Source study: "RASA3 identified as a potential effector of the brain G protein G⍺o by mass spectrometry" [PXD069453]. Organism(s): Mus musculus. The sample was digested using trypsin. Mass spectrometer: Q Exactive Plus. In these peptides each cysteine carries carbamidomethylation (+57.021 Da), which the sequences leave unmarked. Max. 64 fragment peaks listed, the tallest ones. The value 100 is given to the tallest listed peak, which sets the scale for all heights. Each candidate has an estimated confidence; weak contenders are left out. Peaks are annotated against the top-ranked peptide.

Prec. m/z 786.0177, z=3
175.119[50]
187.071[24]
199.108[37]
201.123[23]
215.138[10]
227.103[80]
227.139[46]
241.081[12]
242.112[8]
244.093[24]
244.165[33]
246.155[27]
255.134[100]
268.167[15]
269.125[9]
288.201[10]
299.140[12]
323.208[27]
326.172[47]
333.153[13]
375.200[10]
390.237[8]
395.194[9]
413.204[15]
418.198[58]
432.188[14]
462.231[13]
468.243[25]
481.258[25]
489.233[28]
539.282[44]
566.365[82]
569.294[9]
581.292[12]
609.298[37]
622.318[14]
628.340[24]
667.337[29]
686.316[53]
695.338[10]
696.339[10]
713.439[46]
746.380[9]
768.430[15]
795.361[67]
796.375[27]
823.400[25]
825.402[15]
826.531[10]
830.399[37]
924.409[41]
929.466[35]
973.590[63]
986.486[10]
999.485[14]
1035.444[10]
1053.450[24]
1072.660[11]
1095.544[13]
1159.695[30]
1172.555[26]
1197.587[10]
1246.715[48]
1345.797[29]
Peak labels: y1 +R 175.119 | y2 +A 246.155 | y3 +E 375.200 | y4 +S 462.231 | y5 +F 609.298 | y7 +GE 795.361 | y8 +E 924.409 | y9 +E 1053.450 | b4 481.258 | b5 +W 667.337 | b6 +Y 830.399 | b7 +V 929.466 | b8 +G 986.486 | b10 +EG 1172.555 | y9-18 1035.444 | int GEG 244.093
Candidate: [Delta:H(2)C(2)]-AFVHWYVGEGMEEGEFSEAR
How sure: tentative
Observed mass: 2355.031 Da